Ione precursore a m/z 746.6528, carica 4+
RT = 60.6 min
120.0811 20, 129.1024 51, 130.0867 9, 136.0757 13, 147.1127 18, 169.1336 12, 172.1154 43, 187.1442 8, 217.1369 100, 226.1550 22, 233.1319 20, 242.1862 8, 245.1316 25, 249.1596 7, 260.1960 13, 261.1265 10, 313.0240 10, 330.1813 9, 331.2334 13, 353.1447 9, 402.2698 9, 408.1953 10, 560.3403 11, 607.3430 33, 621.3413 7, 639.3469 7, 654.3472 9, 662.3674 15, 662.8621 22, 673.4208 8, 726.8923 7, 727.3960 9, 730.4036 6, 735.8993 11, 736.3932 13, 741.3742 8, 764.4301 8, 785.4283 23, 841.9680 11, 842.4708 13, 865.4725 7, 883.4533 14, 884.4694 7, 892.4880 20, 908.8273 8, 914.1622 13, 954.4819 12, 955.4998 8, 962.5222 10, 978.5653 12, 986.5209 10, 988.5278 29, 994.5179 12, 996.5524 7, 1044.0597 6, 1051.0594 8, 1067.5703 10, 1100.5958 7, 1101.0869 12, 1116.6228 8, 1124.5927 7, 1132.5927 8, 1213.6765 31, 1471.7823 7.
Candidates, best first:
1. MLFSLKYLGM(+15.99)TLVEQPKGEELSAAAIK: high, 95%
Modifications: oxidation on M10
Chemical formula: C135H223N31O40S2
Monoisotopic mass: 2982.5810 Da
Bond coverage: 17 of 26
Protein match: Low density lipoprotein receptor adapter protein 1 (LDLRAP1, Q5SW96)
Taxon: Homo sapiens
Observed mass: 2982.582 Da
Ion assignments:
120.0811 20 (immonium F), 129.1024 51 (y_1-H2O), 130.0867 9 (y_1-NH3), 136.0757 13 (immonium Y), 147.1127 18 (y_1), 169.1336 12 (unknown), 172.1154 43 (unknown), 187.1442 8 (unknown), 217.1369 100 (a_2), 226.1550 22 (internal-PK), 233.1319 20 (unknown), 242.1862 8 (y_2-H2O), 245.1316 25 (b_2), 249.1596 7 (unknown), 260.1960 13 (y_2), 261.1265 10 (unknown), 313.0240 10 (unknown), 330.1813 9 (unknown), 331.2334 13 (y_3), 353.1447 9 (unknown), 402.2698 9 (y_4), 408.1953 10 (unknown), 560.3403 11 (y_6), 607.3430 33 (y_12 2+), 621.3413 7 (unknown), 639.3469 7 (unknown), 654.3472 9 (internal-PKGEEL), 662.3674 15 (y_13-H2O 2+), 662.8621 22 (y_13-NH3 2+), 673.4208 8 (y_7), 726.8923 7 (y_14-H2O 2+), 727.3960 9 (y_14-H2O 2+ M+1), 730.4036 6 (unknown), 735.8993 11 (y_14 2+), 736.3932 13 (unknown), 741.3742 8 (unknown), 764.4301 8 (unknown), 785.4283 23 (y_15 2+), 841.9680 11 (y_16 2+), 842.4708 13 (y_16 2+ M+1), 865.4725 7 (unknown), 883.4533 14 (unknown), 884.4694 7 (unknown), 892.4880 20 (y_17 2+), 908.8273 8 (unknown), 914.1622 13 (unknown), 954.4819 12 (unknown), 955.4998 8 (unknown), 962.5222 10 (y_19-CH4SO 2+), 978.5653 12 (unknown), 986.5209 10 (unknown), 988.5278 29 (y_10), 994.5179 12 (y_19 2+), 996.5524 7 (b_8), 1044.0597 6 (unknown), 1051.0594 8 (y_20 2+), 1067.5703 10 (unknown), 1100.5958 7 (y_21-CH4SO 2+), 1101.0869 12 (unknown), 1116.6228 8 (y_11), 1124.5927 7 (unknown), 1132.5927 8 (y_21 2+), 1213.6765 31 (y_12), 1471.7823 7 (unknown).

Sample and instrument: This sample is of Homo sapiens origin. Frag. method: HCD.